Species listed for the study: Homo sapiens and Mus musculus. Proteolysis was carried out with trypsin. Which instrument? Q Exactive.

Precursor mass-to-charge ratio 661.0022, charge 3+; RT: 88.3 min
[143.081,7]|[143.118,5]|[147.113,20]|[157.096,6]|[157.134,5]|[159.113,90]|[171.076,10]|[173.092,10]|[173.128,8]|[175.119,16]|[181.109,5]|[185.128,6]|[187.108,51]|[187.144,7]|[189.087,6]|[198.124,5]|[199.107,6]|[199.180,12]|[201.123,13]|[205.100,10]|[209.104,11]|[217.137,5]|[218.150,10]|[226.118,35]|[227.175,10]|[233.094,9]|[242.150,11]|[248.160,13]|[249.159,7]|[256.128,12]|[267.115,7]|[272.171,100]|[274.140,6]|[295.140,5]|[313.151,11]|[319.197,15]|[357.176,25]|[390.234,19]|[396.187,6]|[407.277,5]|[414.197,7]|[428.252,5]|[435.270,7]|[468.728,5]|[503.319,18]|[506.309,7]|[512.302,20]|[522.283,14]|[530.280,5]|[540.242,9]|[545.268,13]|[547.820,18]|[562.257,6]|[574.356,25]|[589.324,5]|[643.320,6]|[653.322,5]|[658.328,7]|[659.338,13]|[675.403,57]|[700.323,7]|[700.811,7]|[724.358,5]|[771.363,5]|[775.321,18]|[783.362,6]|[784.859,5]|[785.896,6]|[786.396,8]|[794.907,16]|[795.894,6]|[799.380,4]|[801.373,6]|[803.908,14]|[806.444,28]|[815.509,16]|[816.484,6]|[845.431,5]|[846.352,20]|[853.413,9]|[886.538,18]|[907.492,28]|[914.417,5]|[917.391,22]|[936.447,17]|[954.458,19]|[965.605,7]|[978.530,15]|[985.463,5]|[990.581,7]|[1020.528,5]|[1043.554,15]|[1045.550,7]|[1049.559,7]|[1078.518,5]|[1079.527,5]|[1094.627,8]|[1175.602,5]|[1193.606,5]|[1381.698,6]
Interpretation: SVSTPQSTGSAATMTALAATK 99%
Molecular formula: C81H141N23O32S
Monoisotopic mass: 1979.9834 Da
Error: +0.7 ppm
Intensity explained: 40%
Backbone bonds with an ion: 15 of 20
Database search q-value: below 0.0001
Species: Homo sapiens
What each peak is: [(147.113, "y1+"), (248.160, "y2+"), (319.197, "y3+"), (390.234, "y4+"), (503.319, "y5+"), (574.356, "y6+"), (675.403, "y7+"), (806.444, "y8+"), (907.492, "y9+"), (978.530, "y10+"), (1049.559, "y11+"), (1381.698, "y15+"), (803.908, "y17++"), (187.108, "b2+"), (274.140, "b3+"), (1175.602, "y13-H2O+"), (794.907, "y17-H2O++"), (845.431, "y18-H2O++"), (256.128, "b3-H2O+"), (357.176, "b4-H2O+"), (914.417, "b10-H2O+"), (985.463, "b11-H2O+"), (159.113, "a2+"), (295.140, "PQS-H2O internal"), (313.151, "PQS internal"), (414.197, "STPQ internal")]